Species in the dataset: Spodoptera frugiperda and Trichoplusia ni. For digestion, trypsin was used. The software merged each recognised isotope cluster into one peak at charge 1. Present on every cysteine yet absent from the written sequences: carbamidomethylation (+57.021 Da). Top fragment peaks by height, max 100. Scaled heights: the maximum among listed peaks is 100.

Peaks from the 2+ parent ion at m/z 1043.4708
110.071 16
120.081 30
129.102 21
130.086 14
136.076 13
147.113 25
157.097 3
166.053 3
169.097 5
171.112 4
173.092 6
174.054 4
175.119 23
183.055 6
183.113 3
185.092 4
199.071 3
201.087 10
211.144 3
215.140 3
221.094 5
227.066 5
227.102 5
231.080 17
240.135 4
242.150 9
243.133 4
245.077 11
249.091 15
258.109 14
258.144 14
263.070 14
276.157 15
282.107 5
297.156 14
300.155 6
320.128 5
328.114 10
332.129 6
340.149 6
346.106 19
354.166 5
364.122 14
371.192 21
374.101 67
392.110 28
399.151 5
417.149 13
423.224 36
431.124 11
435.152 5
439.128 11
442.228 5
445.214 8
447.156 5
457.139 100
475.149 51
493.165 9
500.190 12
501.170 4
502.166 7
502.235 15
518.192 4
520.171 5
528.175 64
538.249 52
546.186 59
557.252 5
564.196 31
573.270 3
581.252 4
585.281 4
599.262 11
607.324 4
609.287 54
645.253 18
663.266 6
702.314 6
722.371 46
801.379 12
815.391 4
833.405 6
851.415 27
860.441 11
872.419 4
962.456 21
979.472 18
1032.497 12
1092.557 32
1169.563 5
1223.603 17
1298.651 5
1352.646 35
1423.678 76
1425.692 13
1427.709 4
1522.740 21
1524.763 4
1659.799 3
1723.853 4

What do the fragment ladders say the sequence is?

The precursor appears at m/z 1043.4708 with charge 2+; its neutral mass is 2084.927 Da.

The y-ion series, read from the C-terminus, with a start of 19.018 (water plus a proton):
y1 147.113: +128.095 = K
y2 276.157: +129.044 = E
y3 423.224: +147.067 = F
y4 538.249: +115.025 = D
y5 609.287: +71.038 = A
y6 722.371: +113.084 = L/I
y7 851.415: +129.044 = E
y8 979.472: +128.057 = Q
y9 1092.557: +113.085 = L/I
y10 1223.603: +131.046 = M
y11 1352.646: +129.043 = E
y12 1423.678: +71.032 = A
y13 1522.740: +99.062 = V
What remains between the final y ion and the whole peptide (MH+)? 563.19 = an unread stretch

b series, N-terminal residue first, counted from a proton (1.007):
b2 245.077: +244.070 = a gap consistent with D + E, or M(+15.99) + P
b3 392.110: +147.033 = M(+15.99)
b4 493.165: +101.055 = T
b5 564.196: +71.031 = A
b6 663.266: +99.070 = V

Result: [gap 244.070]M[Oxidation]TAVAEMLQELADFEK, incomplete where a mass is shown. Leu and Ile weigh the same, so both are written L.

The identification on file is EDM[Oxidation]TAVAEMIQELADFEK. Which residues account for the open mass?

- ED: calculated 244.070, observed 244.070
The whole peptide comes to 2084.928 Da, against 2084.927 measured.

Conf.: 0.99
Peak identities:
  147.113 y1 +K
  276.157 y2 +E
  423.224 y3 +F
  538.249 y4 +D
  609.287 y5 +A
  722.371 y6 +L
  851.415 y7 +E
  979.472 y8 +Q
  1092.557 y9 +I
  1223.603 y10 +M
  1352.646 y11 +E
  1423.678 y12 +A
  1522.740 y13 +V
  245.077 b2 +ED
  392.110 b3 +M[Oxidation]
  493.165 b4 +T
  564.196 b5 +A
  663.266 b6 +V
  129.102 y1-H2O
  130.086 y1-NH3
  258.144 y2-H2O
  833.405 y7-H2O
  962.456 y8-NH3
  227.066 b2-H2O
  328.114 b3-CH4SO
  374.101 b3-H2O
  475.149 b4-H2O
  546.186 b5-H2O
  645.253 b6-H2O
  364.122 a3
  171.112 int(AV)
  173.092 int(TA)
  201.087 int(AE)
  215.140 int(EL-CO)
  221.094 int(M[Oxidation]T-CO)
  231.080 int(M[Oxidation]T-H2O)
  242.150 int(IQ)
  243.133 int(EL)
  249.091 int(M[Oxidation]T)
  258.109 int(QE)
  263.070 int(DM[Oxidation])
  300.155 int(VAE)
  320.128 int(M[Oxidation]TA)
  332.129 int(AEM)
  371.192 int(IQE)
  435.152 int(DM[Oxidation]TA)
  442.228 int(QELA)
  445.214 int(AEMI)
  502.235 int(EMIQ)
  120.081 Imm-F